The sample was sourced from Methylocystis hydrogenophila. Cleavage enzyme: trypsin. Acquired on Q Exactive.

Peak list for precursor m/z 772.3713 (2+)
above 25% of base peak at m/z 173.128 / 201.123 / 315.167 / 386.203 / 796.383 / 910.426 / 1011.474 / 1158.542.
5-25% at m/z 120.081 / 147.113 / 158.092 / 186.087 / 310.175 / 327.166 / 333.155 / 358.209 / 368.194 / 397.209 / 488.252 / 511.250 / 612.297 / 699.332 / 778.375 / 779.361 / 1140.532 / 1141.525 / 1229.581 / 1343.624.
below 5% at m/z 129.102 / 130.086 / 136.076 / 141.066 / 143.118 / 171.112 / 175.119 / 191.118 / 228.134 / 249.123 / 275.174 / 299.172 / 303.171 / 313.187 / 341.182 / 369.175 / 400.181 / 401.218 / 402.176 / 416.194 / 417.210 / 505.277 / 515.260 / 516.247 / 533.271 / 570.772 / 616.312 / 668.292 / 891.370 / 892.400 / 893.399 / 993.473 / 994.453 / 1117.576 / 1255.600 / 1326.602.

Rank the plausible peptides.
1. SLNAFTNPSTNSYK	secure

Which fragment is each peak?
120.081 = immonium F | 129.102 = y1-H2O | 130.086 = y1-NH3 | 136.076 = immonium Y | 147.113 = y1 | 158.092 = int NA-CO | 173.128 = a2 | 186.087 = int NA | 201.123 = b2 | 228.134 = int LN | 249.123 = int FT | 299.172 = int LNA | 310.175 = y2 | 315.167 = b3 | 333.155 = int NAF | 358.209 = a4 | 368.194 = b4-H2O | 369.175 = b4-NH3 | 386.203 = b4 | 397.209 = y3 | 400.181 = int TNPS | 505.277 = a5 | 511.250 = y4 | 515.260 = b5-H2O | 516.247 = b5-NH3 | 533.271 = b5 | 570.772 = y10-H2O(2+) | 612.297 = y5 | 616.312 = b6-H2O | 699.332 = y6 | 778.375 = y7-H2O | 779.361 = y7-NH3 | 796.383 = y7 | 893.399 = y8-NH3 | 910.426 = y8 | 994.453 = y9-NH3 | 1011.474 = y9 | 1140.532 = y10-H2O | 1141.525 = y10-NH3 | 1158.542 = y10 | 1229.581 = y11 | 1326.602 = y12-NH3 | 1343.624 = y12

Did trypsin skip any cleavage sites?
No, none.

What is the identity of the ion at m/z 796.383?
m/z 796.383 corresponds to y7, i.e. the last 7 residues (PSTNSYK), charge 1+.

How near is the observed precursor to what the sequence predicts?
Error -2.2 ppm vs. calculated m/z 772.3730.

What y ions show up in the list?
y1, y2, y3, y4, y5, y6, y7, y8, y9, y10, y11 and y12.